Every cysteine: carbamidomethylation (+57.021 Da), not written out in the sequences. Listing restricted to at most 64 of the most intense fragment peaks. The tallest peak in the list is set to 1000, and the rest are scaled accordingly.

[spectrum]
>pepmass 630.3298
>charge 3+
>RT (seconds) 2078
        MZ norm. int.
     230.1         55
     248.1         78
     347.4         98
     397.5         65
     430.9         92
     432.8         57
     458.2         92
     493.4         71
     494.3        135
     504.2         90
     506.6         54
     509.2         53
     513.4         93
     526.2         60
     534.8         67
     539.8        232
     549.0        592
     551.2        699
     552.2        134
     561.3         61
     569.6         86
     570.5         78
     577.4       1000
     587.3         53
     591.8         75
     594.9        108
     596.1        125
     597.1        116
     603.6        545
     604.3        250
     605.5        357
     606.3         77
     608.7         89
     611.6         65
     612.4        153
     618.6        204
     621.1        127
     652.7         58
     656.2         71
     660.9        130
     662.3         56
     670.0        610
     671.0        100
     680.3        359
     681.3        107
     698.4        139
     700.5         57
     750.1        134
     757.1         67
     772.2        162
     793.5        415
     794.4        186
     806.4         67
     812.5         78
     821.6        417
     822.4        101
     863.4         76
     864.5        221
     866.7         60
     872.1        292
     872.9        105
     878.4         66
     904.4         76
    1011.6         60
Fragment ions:
ion	m/z
y2	248.1
y3	347.4
y4	494.3
y5	551.2
y6	680.3
y7	793.5
y8	864.5
y8++	432.8
y9	1011.6
y9++	506.6
b5	587.3
b7	878.4
b8++	513.4
b9++	549.0
b10++	605.5
b11++	670.0
b12++	698.4
b13++	772.2
b14++	821.6
b15++	872.1
y6-H2O	662.3
b8-H2O++	504.2
b9-H2O++	539.8
b11-H2O++	660.9
y5 13C	552.2
y6 13C	681.3
y7 13C	794.4
Call: EKTDIYQFALEGFVTK
Chance of being right: 99%
Alternatives: none
Mods: none; Formula: C88H133N19O27; Precursor mass error: +3.0 ppm; Bonds covered: 10 of 15; Species: Eubacterium limosum; Observed mass: 1887.968 Da

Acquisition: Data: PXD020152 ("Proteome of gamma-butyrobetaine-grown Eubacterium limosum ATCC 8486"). Species of origin: Eubacterium limosum. Experimental condition: strain: ATCC 8486; genome: CP019962.1; material: cells; treatment: gamma-butyrobetaine as growth substrate; dose: 50 mM; medium: defined anaerobic low salt medium. Proteins were digested with trypsin. Run on Orbitrap Fusion. The fragment scans are low resolution (about ±0.5 m/z).